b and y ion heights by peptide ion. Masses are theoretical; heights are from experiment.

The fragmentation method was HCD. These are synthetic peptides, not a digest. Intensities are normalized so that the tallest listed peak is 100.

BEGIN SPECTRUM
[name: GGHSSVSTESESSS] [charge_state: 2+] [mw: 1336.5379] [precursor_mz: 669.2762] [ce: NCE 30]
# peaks
106.050  19 y1
193.082  90 y2
280.114  54 y3
339.141  27 b4
421.686  26 b9²⁺
525.242  54 b6
529.723  37 b11²⁺
573.239  32 b12²⁺
842.364  83 b9
929.396  36 b10
1058.438  100 b11
1145.471  47 b12
END SPECTRUM

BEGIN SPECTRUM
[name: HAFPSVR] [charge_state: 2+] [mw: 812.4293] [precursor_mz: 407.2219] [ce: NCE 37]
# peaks
175.119  79 y1
209.103  100 b2
229.640  1 y4²⁺
274.187  8 y2
356.172  10 b3
361.219  5 y3
458.272  65 y4
540.257  2 b5
605.341  62 y5
676.378  81 y6
END SPECTRUM

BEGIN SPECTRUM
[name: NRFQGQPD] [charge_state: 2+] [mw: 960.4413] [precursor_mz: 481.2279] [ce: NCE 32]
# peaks
134.045  1 y1
231.098  100 y2
271.151  7 b2
273.643  1 b4²⁺
302.154  4 b5²⁺
366.183  1 b6²⁺
418.220  5 b3
546.278  14 b4
603.300  15 b5
731.358  72 b6
END SPECTRUM

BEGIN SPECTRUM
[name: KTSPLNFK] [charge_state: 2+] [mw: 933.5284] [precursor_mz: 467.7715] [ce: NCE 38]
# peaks
147.113  74 y1
230.150  10 b2
261.158  6 y4²⁺
294.181  48 y2
309.684  13 y5²⁺
317.182  6 b3
408.224  84 y3
521.308  16 y4
618.361  100 y5
641.362  3 b6
705.393  48 y6
788.430  6 b7
806.441  39 y7
END SPECTRUM

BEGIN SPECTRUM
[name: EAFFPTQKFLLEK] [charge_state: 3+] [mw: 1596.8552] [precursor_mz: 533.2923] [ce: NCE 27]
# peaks
147.113  2 y1
201.087  3 b2
276.155  1 y2
389.239  2 y3
502.324  1 y4
503.800  5 y8²⁺
552.327  100 y9²⁺
625.861  26 y10²⁺
649.392  2 y5
699.395  9 y11²⁺
734.914  2 y12²⁺
777.487  2 y6
905.545  2 y7
1006.593  2 y8
1103.646  2 y9
END SPECTRUM

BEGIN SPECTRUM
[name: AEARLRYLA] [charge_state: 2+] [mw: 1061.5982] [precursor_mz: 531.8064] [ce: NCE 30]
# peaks
201.087  7 b2
203.139  3 y2
349.209  7 b6²⁺
396.248  4 y6²⁺
428.225  1 b4
430.741  4 b7²⁺
431.767  100 y7²⁺
487.283  9 b8²⁺
496.288  36 y8²⁺
522.303  1 y4
635.388  4 y5
END SPECTRUM

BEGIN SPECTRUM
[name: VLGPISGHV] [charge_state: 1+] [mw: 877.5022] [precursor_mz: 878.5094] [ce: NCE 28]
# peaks
255.145  31 y2
270.181  3 b3
312.167  28 y3
399.199  51 y4
480.318  5 b5
609.336  36 y6
624.372  10 b7
666.357  100 y7
761.430  62 b8
779.441  34 y8
END SPECTRUM

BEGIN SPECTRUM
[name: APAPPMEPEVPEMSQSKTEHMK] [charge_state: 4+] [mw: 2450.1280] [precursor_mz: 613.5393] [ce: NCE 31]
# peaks
147.113  8 y1
169.097  6 b2
240.134  4 b3
278.153  5 y2
337.187  4 b4
415.212  3 y3
434.240  6 b5
478.223  49 y12³⁺
511.246  2 y13³⁺
538.264  3 y9²⁺
544.255  1 y4
565.280  12 b6
586.611  16 y15³⁺
603.784  13 y10²⁺
645.302  5 y5
668.305  10 y11²⁺
694.323  25 b7
716.832  100 y12²⁺
738.008  2 y19³⁺
766.366  11 y13²⁺
773.397  2 y6
791.376  1 b8
830.887  2 y14²⁺
860.429  3 y7
879.413  10 y15²⁺
920.418  30 b9
988.488  1 y8
1019.487  7 b10
1075.520  3 y9
1206.561  3 y10
1432.656  2 y12
END SPECTRUM

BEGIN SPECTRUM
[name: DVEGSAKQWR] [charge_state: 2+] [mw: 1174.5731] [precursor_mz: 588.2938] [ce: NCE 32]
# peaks
175.119  15 y1
215.103  70 b2
344.145  11 b3
344.698  4 y5²⁺
361.198  18 y2
388.214  10 y6²⁺
401.167  7 b4
416.725  63 y7²⁺
481.246  100 y8²⁺
488.199  4 b5
489.257  30 y3
530.780  31 y9²⁺
559.236  1 b6
617.352  28 y4
688.389  29 y5
775.421  25 y6
832.442  98 y7
961.485  94 y8
1001.469  1 b9
END SPECTRUM

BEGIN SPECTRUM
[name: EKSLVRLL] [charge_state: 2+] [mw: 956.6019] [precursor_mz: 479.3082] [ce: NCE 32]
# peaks
132.102  2 y1
245.186  2 y2
258.145  3 b2
345.177  3 b3
357.219  1 b6²⁺
401.287  14 y3
413.761  2 b7²⁺
414.787  7 y7²⁺
500.355  25 y4
613.440  20 y5
700.472  100 y6
828.567  1 y7
END SPECTRUM

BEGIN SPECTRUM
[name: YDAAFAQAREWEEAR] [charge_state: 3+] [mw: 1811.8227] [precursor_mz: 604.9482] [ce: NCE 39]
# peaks
175.119  64 y1
246.156  75 y2
279.098  100 b2
350.135  27 b3
375.199  20 y3
488.236  2 y7²⁺
504.241  8 y4
523.754  8 y8²⁺
587.784  10 y9²⁺
623.302  31 y10²⁺
690.321  24 y5
696.836  52 y11²⁺
732.355  33 y12²⁺
767.873  78 y13²⁺
819.363  18 y6
825.387  42 y14²⁺
END SPECTRUM

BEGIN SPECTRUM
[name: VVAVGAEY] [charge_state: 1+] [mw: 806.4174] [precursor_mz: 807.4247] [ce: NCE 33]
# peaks
182.081  4 y1
199.144  47 b2
270.181  100 b3
311.124  8 y2
369.250  6 b4
382.161  3 y3
426.271  6 b5
439.182  5 y4
497.308  7 b6
538.251  7 y5
609.288  3 y6
626.351  2 b7
END SPECTRUM

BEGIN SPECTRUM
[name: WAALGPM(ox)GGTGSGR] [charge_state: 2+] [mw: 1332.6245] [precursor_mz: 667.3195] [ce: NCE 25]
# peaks
232.140  2 y2
258.124  28 b2
319.172  1 y3
329.161  63 b3
376.194  3 y4
418.190  17 y9²⁺
442.245  14 b4
446.701  26 y10²⁺
477.242  2 y5
499.266  9 b5
503.243  29 y11²⁺
534.263  3 y6
538.761  44 y12²⁺
574.280  6 y13²⁺
591.284  11 y7
738.320  2 y8
743.354  2 b7
835.373  47 y9
892.394  100 y10
1005.478  28 y11
1076.515  25 y12
1147.552  7 y13
END SPECTRUM

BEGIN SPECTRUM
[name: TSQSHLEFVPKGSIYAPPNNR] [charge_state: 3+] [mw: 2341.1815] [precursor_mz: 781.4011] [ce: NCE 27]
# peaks
175.119  3 y1
189.087  3 b2
299.159  12 y5²⁺
317.146  1 b3
404.178  3 b4
465.719  2 b8²⁺
500.258  8 y4
515.254  2 b9²⁺
541.237  10 b5
597.310  100 y5
608.825  4 y11²⁺
654.321  17 b6
656.338  6 b12²⁺
657.352  55 y12²⁺
668.347  44 y6
699.854  12 b13²⁺
706.886  5 y13²⁺
756.396  5 b14²⁺
780.420  7 y14²⁺
783.363  20 b7
831.411  74 y7
837.928  3 b15²⁺
844.941  10 y15²⁺
873.446  11 b16²⁺
901.483  13 y16²⁺
930.432  30 b8
944.495  10 y8
970.013  9 y17²⁺
970.499  12 b18²⁺
1013.529  9 y18²⁺
1029.500  85 b9
1031.527  16 y9
1077.558  3 y19²⁺
1088.548  31 y10
1126.553  1 b10
1216.643  4 y11
1313.696  13 y12
END SPECTRUM